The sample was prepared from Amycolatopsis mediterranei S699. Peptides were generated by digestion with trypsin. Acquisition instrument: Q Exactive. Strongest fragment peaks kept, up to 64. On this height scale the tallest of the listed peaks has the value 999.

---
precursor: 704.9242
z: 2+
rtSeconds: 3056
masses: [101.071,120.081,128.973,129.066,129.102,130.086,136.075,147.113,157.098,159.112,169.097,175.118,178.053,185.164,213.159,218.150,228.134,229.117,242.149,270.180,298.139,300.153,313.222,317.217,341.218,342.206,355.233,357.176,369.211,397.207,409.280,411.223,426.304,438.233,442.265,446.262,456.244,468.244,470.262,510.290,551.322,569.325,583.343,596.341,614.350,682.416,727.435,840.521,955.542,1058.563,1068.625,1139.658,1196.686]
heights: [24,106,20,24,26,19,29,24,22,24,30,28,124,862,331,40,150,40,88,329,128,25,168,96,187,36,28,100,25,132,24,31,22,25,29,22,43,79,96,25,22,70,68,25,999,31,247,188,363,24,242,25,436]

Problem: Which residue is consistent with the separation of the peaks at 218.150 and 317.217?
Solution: Spacing 99.067 -> valine (V), residue mass 99.068.

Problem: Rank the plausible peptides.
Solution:
1. IVGALDLLPAEVAK (0.99)

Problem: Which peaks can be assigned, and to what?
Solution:
101.071 → internal-GA-CO
129.066 → internal-GA
129.102 → y1-H2O
130.086 → y1-NH3
147.113 → y1
157.098 → internal-VG
169.097 → internal-PA
185.164 → a2
213.159 → b2
218.150 → y2
228.134 → internal-VGA
229.117 → internal-LD
242.149 → internal-GAL
270.180 → b3
298.139 → internal-PAE
300.153 → internal-ALD
313.222 → a4
317.217 → y3
341.218 → b4
357.176 → internal-GALD
397.207 → internal-PAEV
411.223 → internal-LPAE
446.262 → y4
468.244 → internal-PAEVA
551.322 → b6-H2O
569.325 → b6
596.341 → y6-H2O
614.350 → y6
682.416 → b7
727.435 → y7
840.521 → y8
955.542 → y9
1068.625 → y10
1139.658 → y11
1196.686 → y12

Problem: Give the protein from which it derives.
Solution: Isoprenyl transferase (RAM_41485, A0A9R0UD71), residues 112 to 125.